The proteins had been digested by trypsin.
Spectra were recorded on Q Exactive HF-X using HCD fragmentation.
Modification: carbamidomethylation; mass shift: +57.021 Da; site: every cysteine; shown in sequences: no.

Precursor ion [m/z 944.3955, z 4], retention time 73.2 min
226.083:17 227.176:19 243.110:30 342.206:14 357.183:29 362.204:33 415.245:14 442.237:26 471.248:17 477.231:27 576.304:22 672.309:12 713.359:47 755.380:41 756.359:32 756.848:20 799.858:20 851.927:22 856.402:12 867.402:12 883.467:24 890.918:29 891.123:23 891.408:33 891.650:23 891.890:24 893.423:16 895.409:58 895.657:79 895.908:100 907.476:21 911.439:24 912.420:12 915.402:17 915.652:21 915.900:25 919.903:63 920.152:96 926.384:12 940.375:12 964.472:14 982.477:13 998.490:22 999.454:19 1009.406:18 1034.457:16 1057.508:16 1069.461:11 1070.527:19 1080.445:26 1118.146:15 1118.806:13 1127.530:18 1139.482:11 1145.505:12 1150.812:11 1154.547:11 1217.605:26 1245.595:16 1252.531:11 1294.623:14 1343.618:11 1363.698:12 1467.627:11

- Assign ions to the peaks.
  227.18 b(2); 342.21 b(3); 357.18 y(6)++; 362.20 y(3); 442.24 y(8)++; 471.25 b(4); 477.23 y(4); 576.30 y(5); 672.31 y(12)++; 713.36 y(6); 756.36 b(13)++; 799.86 b(14)++; 856.40 b(15)++; 883.47 y(8); 890.92 b(16)-H3PO4++; 919.90 precursor-H3PO4++++; 920.15 precursor-H3PO4++++ M+1; 940.38 y(16)-NH3++; 998.49 y(9); 1057.51 b(9); 1127.53 y(10); 1245.60 b(11); 1343.62 y(12)

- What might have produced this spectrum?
  * ILDELDKDDSTHESLS[+79.9663]QES[+79.9663]ESEEDGIHVDSQK (strong)

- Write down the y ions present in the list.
  y3, y4, y5, y6, y8, y9, y10 and y12.

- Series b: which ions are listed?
  b2, b3, b4, b9, b11, b13, b14 and b15.